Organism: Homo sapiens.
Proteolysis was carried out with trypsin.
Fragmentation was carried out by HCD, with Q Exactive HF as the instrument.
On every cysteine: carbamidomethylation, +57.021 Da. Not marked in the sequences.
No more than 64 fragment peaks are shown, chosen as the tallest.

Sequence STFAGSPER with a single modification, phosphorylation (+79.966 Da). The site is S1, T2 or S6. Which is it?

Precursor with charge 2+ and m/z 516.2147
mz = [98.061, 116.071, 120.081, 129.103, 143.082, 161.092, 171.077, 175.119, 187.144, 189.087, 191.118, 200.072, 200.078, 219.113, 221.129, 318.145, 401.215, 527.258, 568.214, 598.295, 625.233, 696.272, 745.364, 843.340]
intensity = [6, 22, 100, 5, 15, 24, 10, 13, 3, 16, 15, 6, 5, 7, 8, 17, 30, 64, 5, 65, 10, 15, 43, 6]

The site is S6: STFAGS[Phospho]PER. Putting the modification on S6 matches b2 at 189.087, y5 at 625.233 and y6 at 696.272; putting it on T2 does not. A modification at S6 accounts for b2 at 189.087, y5 at 625.233 and y6 at 696.272, whereas one at S1 does not.

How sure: 99%
Marked peaks:
ion	m/z
imm. F	120.081
y6-H3PO4	598.295
y5-H3PO4	527.258
y7-H3PO4	745.364
y3	401.215
a2	161.092
b3-H2O	318.145
b2	189.087
internal FA-CO	191.118
y6	696.272
y1	175.119
y5	625.233
b2-H2O	171.077
internal FA	219.113
y7	843.340
y4	568.214